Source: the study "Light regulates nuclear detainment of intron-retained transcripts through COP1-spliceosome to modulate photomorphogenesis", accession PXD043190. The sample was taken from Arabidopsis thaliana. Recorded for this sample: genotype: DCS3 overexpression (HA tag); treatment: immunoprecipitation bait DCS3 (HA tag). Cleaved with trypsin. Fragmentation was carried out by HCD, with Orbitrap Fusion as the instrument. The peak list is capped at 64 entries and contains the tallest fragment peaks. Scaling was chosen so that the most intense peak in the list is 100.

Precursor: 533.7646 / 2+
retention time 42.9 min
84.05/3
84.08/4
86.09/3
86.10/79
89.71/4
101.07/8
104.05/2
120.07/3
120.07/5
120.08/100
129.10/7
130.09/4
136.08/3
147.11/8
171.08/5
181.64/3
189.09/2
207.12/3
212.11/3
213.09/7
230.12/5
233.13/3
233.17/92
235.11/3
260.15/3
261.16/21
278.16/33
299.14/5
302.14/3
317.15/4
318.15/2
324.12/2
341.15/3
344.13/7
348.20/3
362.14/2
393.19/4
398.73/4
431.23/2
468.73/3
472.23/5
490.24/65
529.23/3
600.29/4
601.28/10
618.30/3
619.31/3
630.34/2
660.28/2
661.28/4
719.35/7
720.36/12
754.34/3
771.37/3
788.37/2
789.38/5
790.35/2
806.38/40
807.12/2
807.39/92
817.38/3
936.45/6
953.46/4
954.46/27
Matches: {"LFSTQPDMK": 0.99}
Calculated monoisotopic mass: 1065.5165 Da; Intensity explained: 73%; Backbone bonds with an ion: 8 of 8; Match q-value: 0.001; Measured neutral mass: 1065.515 Da
Annotation: imm(F) at 120.08 | a2 at 233.17 | imm(L/I) at 86.10 | y4 at 490.24 | y7 at 806.38 | y2 at 278.16 | b2 at 261.16 | y5-NH3 at 601.28 | y1 at 147.11 | imm(Q) at 101.07 | internal PD at 213.09 | internal PDM at 344.13 | y1-H2O at 129.10 | y6 at 719.35 | b7 at 789.38 | internal STQ-H2O at 299.14 | internal TQ at 230.12 | y4-H2O at 472.23 | internal ST-H2O at 171.08 | y5-H2O at 600.29 | y1-NH3 at 130.09 | internal STQ at 317.15 | imm(K-NH3) at 84.08 | y8 at 953.46 | y3 at 393.19 | internal FS at 235.11 | b3 at 348.20 | y5 at 618.30 | internal TQ-H2O at 212.11 | imm(Q-NH3) at 84.05 | internal FS-CO at 207.12 | internal QPD at 341.15 | y2-H2O at 260.15 | imm(M) at 104.05 | y7-H2O at 788.37 | internal ST at 189.09 | b4-H2O at 431.23